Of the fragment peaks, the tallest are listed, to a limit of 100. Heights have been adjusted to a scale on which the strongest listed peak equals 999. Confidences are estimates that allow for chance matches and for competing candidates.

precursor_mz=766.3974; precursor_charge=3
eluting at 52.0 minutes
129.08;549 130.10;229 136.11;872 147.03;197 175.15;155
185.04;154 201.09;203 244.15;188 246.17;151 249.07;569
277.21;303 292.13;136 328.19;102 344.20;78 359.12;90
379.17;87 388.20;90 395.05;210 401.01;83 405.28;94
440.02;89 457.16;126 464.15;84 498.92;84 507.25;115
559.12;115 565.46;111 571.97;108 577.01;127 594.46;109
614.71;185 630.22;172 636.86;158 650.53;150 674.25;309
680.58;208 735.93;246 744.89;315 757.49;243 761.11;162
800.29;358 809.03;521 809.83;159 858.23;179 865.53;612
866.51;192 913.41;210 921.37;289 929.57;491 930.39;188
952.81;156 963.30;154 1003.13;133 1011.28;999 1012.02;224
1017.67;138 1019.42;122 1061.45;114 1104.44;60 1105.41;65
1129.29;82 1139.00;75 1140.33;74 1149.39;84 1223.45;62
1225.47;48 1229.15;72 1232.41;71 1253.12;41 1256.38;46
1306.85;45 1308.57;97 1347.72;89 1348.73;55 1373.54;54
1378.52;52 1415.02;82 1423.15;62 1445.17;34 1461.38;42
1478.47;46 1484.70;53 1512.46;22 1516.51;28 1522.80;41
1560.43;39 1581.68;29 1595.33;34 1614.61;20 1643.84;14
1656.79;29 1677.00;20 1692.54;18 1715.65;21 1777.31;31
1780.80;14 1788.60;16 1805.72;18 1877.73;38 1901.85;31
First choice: YLYQLQETEKEDLIREAR
Assignment confidence: 99%
Modified residues: none
Chemical formula: C101H161N27O34
Precursor error: +0.2 ppm
Precursor neutral mass: 2296.170 Da
Order taken from the database: Y1-L2, K10-D12, L13-E16
Annotated peaks:
mz,ion
136.11,Imm-Y
175.15,y1
246.17,y2
249.07,a2
277.21,b2
379.17,y6^2+
405.28,b6^2+
440.02,b3
565.46,y9^2+
630.22,y10^2+
680.58,y11^2+
735.93,y12-H2O^2+
744.89,y12^2+
757.49,y6
809.03,y13^2+
865.53,y14^2+
929.57,y15^2+
1011.28,y16^2+
1017.67,b16-H2O^2+
1522.80,b12-H2O

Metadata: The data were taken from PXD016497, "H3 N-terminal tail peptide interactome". Species: Xenopus laevis. Conditions of this sample: material: egg extract; extract: biotinylated H3.3 N-terminal tail peptide pull-down, streptavidin beads. The protease used was trypsin. MS2 spectra: HCD, acquired on Orbitrap Fusion. Expect fragment mass errors of up to 0.5 m/z.